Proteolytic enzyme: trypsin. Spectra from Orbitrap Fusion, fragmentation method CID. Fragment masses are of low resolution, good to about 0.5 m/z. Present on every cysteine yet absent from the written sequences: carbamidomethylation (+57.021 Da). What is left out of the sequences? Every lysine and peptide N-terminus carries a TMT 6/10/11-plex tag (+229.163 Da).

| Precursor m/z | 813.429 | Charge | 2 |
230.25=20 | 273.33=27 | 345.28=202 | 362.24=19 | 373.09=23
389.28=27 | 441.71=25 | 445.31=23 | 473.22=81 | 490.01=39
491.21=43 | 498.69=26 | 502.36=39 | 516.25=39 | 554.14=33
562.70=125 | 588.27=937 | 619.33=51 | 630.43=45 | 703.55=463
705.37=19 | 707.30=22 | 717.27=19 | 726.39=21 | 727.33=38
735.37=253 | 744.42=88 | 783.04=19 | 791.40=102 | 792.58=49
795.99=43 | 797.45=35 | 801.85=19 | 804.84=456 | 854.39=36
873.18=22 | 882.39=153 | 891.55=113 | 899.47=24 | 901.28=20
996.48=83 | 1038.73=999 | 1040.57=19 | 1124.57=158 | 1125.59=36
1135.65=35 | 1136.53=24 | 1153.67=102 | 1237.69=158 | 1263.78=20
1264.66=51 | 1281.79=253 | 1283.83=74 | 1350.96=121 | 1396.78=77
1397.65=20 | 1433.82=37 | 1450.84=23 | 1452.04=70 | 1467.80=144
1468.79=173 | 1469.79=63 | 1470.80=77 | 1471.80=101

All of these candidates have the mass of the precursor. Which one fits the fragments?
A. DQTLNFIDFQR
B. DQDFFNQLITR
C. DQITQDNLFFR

B, which is DQDFFNQLITR. In terms of matched b and y ions, the counts are 6 for A, 19 for B and 6 for C.

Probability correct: 0.99
Interpreted peaks: b1 (345.28), y3 (389.28), a2 (445.31), b2 (473.22), y4 (502.36), b3 (588.27), y5 (630.43), a4 (707.30), y6-H2O (726.39), y6-NH3 (727.33), b4 (735.37), y6 (744.42), precursor-H2O++ (804.84), a5 (854.39), b5 (882.39), y7 (891.55), b6 (996.48), y8 (1038.73), b7 (1124.57), b7 iso1 (1125.59), y9-H2O (1135.65), y9 (1153.67), b8 (1237.69), y10-H2O (1263.78), y10-NH3 (1264.66), y10 (1281.79), b9 (1350.96), b10-H2O (1433.82)